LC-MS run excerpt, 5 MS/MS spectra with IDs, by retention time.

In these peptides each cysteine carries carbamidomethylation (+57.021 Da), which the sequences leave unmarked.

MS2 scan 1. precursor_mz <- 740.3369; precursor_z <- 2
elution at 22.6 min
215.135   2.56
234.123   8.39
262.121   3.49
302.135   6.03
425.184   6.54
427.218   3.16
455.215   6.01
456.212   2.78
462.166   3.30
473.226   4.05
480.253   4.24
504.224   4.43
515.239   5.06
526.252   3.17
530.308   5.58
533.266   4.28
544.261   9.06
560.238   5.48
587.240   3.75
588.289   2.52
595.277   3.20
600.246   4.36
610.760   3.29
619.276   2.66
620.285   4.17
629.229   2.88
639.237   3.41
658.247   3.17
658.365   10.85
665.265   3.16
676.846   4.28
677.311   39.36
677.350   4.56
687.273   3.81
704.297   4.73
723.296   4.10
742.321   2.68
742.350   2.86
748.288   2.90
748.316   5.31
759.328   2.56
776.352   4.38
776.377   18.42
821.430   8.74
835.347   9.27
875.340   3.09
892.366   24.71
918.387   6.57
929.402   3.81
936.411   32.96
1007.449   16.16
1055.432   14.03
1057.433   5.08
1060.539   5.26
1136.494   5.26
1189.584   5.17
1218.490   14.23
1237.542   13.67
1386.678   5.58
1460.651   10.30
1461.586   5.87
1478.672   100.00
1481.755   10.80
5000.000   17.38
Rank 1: EITEACVGSEEQK [0.99]
Modifications: only the fixed ones
Elemental formula: C59H98N16O26S
Calculated monoisotopic mass: 1478.6559 Da
Precursor mass error: +2.3 ppm
Cleavages seen: 8 of 12
Residues whose order the peaks leave open: E1-I2, E10-K13
Identified fragments:
533.266  y4
620.285  y5
677.311  y6
776.377  y7
936.411  y8
1007.449  y9
504.224  y9++
1136.494  y10
1237.542  y11
619.276  y11++
473.226  b4
544.261  b5
704.297  b6
515.239  y4-H2O
918.387  y8-H2O
560.238  y10-NH3++
610.760  y11-NH3++
455.215  b4-H2O
526.252  b5-H2O
929.402  b9-H2O
215.135  a2
302.135  int TEA
462.166  int TEAC
Likely co-fragmented peptide: NFYYGSCGGNANR [z=2] - b2 262.121, b3 425.184, y6 588.289, y7 748.316, y8 835.347, y9 892.366, y10 1055.432, y11 1218.490

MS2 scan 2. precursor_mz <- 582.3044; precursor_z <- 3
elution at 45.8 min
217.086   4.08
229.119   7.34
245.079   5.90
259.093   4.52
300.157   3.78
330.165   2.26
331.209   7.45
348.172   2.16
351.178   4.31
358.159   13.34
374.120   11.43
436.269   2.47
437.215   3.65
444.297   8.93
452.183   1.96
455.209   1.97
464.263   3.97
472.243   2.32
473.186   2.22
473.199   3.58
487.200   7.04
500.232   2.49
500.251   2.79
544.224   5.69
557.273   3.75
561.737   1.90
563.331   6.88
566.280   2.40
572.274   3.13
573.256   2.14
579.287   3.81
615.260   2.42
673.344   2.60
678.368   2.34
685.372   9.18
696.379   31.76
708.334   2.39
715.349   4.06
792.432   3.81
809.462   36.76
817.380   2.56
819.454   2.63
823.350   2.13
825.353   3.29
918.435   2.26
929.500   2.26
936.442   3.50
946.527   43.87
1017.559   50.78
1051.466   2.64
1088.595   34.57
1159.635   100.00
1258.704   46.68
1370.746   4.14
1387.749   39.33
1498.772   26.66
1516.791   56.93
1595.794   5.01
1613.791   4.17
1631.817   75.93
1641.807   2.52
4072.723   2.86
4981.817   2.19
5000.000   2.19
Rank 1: LDEEVAAAHLDHLGVR [0.99]
Modifications: none
Elemental formula: C75H121N23O25
Calculated monoisotopic mass: 1743.8904 Da
Precursor mass error: +0.6 ppm
Cleavages seen: 12 of 15
Residues whose order the peaks leave open: D11-H12, G14-R16
Identified fragments:
331.209  y3
444.297  y4
696.379  y6
809.462  y7
946.527  y8
1017.559  y9
1088.595  y10
1159.635  y11
1258.704  y12
1387.749  y13
1516.791  y14
1631.817  y15
229.119  b2
358.159  b3
487.200  b4
936.442  b9
678.368  y6-H2O
792.432  y7-NH3
929.500  y8-NH3
685.372  y13-H2O++
1498.772  y14-H2O
1613.791  y15-H2O
918.435  b9-H2O
330.165  a3
245.079  int DE
259.093  int EE
300.157  int EVA
351.178  int AAAH
374.120  int DEE
437.215  int AHLD
473.186  int DEEV

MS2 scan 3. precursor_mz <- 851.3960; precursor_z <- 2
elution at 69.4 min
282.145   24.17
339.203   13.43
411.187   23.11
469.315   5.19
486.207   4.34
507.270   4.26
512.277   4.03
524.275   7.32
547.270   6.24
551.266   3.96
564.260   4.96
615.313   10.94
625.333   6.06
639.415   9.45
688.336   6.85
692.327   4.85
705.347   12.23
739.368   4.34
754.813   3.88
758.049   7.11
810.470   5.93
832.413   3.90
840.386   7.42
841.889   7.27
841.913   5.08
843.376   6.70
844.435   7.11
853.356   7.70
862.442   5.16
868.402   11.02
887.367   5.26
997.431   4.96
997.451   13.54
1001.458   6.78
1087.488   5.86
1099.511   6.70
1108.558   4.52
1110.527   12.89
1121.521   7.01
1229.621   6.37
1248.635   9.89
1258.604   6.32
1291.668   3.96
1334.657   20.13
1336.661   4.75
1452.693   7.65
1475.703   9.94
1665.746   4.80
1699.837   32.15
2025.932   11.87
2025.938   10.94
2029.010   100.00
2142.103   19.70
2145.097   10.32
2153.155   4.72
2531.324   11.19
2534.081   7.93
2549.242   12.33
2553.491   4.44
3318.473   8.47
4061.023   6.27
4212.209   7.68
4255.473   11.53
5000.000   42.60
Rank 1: SDLEFLEENTEFTK [0.90]
Modifications: none
Elemental formula: C75H112N16O29
Calculated monoisotopic mass: 1700.7781 Da
Precursor mass error: -0.4 ppm
Cleavages seen: 5 of 13
Residues whose order the peaks leave open: S1-F5, N9-T10, E11-K14
Identified fragments:
524.275  y4
739.368  y6
868.402  y7
997.451  y8
1110.527  y9
705.347  b6

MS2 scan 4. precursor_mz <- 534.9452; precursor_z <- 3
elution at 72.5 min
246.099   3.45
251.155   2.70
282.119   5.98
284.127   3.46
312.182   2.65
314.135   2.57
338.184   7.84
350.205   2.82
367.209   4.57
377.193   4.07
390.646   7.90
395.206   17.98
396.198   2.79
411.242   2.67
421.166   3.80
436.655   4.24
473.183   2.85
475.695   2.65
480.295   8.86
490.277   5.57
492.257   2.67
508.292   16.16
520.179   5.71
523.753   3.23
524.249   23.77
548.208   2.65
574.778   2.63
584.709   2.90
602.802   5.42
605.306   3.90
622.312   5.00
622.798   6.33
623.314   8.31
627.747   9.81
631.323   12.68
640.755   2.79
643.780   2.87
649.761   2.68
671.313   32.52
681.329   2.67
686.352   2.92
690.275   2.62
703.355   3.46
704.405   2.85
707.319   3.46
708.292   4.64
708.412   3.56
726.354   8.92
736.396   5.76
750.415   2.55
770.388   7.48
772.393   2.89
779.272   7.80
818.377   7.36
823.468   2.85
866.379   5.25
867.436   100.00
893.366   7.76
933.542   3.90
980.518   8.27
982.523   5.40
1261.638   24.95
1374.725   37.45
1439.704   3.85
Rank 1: DLIGSHLPVFGEYR [0.98]
Modifications: none
Elemental formula: C74H111N19O21
Calculated monoisotopic mass: 1601.8202 Da
Precursor mass error: -4.0 ppm
Cleavages seen: 9 of 13
Protein: Dihydropyrimidine dehydrogenase [NADP(+)] (B2ZF83)
Residues whose order the peaks leave open: D1-L2, S5-H6, G11-E12, Y13-R14
Identified fragments:
338.184  y2
524.249  y4
671.313  y5
770.388  y6
867.436  y7
980.518  y8
602.802  y10++
1261.638  y11
631.323  y11++
1374.725  y12
623.314  b6
736.396  b7
622.312  y11-H2O++
622.798  y11-NH3++
605.306  b6-H2O
282.119  int GSH
395.206  int IGSH

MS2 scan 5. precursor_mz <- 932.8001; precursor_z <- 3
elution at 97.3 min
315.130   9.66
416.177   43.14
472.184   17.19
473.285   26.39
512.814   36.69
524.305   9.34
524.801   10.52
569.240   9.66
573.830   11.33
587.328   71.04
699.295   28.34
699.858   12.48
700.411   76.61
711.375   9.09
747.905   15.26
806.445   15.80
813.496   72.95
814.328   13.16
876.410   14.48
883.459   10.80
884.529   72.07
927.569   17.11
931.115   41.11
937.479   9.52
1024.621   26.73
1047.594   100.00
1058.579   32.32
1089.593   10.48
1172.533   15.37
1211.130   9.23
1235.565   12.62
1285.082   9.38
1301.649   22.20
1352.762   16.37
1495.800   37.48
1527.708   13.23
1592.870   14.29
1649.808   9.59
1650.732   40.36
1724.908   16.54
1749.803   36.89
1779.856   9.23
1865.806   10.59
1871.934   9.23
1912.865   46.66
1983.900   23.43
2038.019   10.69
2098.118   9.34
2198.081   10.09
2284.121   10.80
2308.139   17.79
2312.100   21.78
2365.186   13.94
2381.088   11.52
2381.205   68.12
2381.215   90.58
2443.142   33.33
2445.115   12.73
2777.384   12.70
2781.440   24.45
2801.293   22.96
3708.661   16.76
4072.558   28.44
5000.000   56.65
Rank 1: GQETPGEDPFLTSQYVYALINGLQR [0.99]
Modifications: none
Elemental formula: C125H190N32O41
Calculated monoisotopic mass: 2795.3766 Da
Precursor mass error: +0.7 ppm
Cleavages seen: 11 of 24
Residues whose order the peaks leave open: G1-E3, P5-E7, P9-Y15, G22-R25
Identified fragments:
473.285  y4
587.328  y5
700.411  y6
813.496  y7
884.529  y8
1047.594  y9
524.305  y9++
573.830  y10++
2098.118  y18
2381.215  y21
315.130  b3
416.177  b4
699.295  b7
814.328  b8
1650.732  b15
1749.803  b16
1912.865  b17
1983.900  b18

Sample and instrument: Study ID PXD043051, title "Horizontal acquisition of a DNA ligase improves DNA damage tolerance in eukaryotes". The specimen is from Adineta vaga. Recorded for this sample: material: whole animal soluble protein extract. Proteins were subjected to digestion with trypsin. Measurements were performed with timsTOF Pro as the instrument.